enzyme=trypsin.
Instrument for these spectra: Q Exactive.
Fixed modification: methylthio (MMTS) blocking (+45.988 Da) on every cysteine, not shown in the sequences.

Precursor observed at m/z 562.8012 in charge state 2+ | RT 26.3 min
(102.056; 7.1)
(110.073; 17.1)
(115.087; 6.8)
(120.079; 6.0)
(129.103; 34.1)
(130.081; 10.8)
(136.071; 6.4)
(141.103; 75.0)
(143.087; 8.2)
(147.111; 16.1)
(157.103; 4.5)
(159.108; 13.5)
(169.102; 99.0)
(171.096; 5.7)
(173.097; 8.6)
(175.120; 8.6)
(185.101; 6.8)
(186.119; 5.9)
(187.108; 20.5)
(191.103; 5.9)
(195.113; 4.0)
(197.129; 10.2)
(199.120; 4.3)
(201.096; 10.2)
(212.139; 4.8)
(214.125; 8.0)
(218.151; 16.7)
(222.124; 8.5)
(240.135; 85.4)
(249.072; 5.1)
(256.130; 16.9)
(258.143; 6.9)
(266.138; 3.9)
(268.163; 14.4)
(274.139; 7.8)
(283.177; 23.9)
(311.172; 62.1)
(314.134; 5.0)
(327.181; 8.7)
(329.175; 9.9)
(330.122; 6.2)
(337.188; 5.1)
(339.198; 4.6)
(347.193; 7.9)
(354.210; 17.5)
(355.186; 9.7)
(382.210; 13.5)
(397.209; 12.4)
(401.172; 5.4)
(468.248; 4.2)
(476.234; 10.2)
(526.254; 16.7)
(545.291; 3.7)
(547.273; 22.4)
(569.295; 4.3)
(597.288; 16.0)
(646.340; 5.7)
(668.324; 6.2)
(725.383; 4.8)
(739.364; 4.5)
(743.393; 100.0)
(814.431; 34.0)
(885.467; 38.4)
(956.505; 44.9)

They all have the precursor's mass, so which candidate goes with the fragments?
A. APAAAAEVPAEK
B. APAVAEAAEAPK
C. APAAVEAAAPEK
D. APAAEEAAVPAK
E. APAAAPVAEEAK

Candidate E: APAAAPVAEEAK. Matched ions (b and y): 9 for A, 5 for B, 6 for C, 7 for D and 13 for E.

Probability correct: 99%
Ions assigned: 743.393 (y7+); 240.135 (b3+); 141.103 (a2+); 311.172 (b4+); 956.505 (y10+); 885.467 (y9+); 129.103 (y1-H2O+); 814.431 (y8+); 283.177 (a4+); 547.273 (y5+); 218.151 (y2+); 526.254 (internal PVAEE); 147.111 (y1+); 597.288 (internal PVAEEA); 382.210 (b5+); 397.209 (internal PVAE); 197.129 (internal PV); 476.234 (y4+); 222.124 (b3-H2O+); 347.193 (y3+); 102.056 (imm E); 646.340 (y6+); 212.139 (a3+); 725.383 (y7-H2O+)